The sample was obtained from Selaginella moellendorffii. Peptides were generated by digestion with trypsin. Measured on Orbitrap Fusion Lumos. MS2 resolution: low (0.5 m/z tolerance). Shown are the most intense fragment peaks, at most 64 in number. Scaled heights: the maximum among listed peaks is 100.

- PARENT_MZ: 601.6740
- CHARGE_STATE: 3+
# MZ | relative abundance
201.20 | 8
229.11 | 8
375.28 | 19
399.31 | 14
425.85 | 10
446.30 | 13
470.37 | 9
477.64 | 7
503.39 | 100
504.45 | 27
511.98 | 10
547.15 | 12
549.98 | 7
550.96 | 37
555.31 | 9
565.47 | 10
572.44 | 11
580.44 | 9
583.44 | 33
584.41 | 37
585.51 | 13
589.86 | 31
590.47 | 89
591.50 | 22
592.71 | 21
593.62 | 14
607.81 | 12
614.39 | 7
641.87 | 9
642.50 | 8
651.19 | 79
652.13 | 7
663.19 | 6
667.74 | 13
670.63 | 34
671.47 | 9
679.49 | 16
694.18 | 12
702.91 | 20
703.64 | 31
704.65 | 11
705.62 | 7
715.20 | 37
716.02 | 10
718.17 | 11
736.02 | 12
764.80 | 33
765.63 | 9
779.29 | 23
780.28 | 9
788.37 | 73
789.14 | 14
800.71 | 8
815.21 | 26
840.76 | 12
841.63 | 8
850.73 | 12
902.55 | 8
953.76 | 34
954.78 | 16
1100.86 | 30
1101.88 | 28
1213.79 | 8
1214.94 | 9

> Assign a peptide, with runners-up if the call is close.
DIGLALQEIFLSGAVTR
Confidence: 99%

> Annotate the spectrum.
201.20 is a(2) | 229.11 is b(2) | 375.28 is y(3) | 399.31 is b(4) | 425.85 is y(8)++ | 446.30 is y(4) | 470.37 is b(5) | 477.64 is b(9)++ | 503.39 is y(5) | 504.45 is y(5) 13C | 547.15 is y(10)++ | 550.96 is b(10)++ | 565.47 is b(6)-H2O | 572.44 is y(6)-H2O | 583.44 is b(6) | 590.47 is y(6) | 591.50 is y(6) 13C | 607.81 is b(11)++ | 651.19 is b(12)++ | 667.74 is y(12)++ | 670.63 is b(13)-H2O++ | 679.49 is b(13)++ | 702.91 is y(13)++ | 703.64 is y(7) | 704.65 is y(7) 13C | 715.20 is b(14)++ | 764.80 is b(15)++ | 788.37 is y(15)++ | 815.21 is b(16)++ | 850.73 is y(8) | 953.76 is b(9) | 954.78 is b(9) 13C | 1100.86 is b(10) | 1213.79 is b(11)

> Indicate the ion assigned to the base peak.
That peak, m/z 503.39, is y(5): the last 5 residues (GAVTR), charge 1+.

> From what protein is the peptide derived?
NADP-dependent oxidoreductase domain-containing protein (SELMODRAFT_441624, D8RLG7), residues 70 to 86; it is shared, with other genes numbering 2.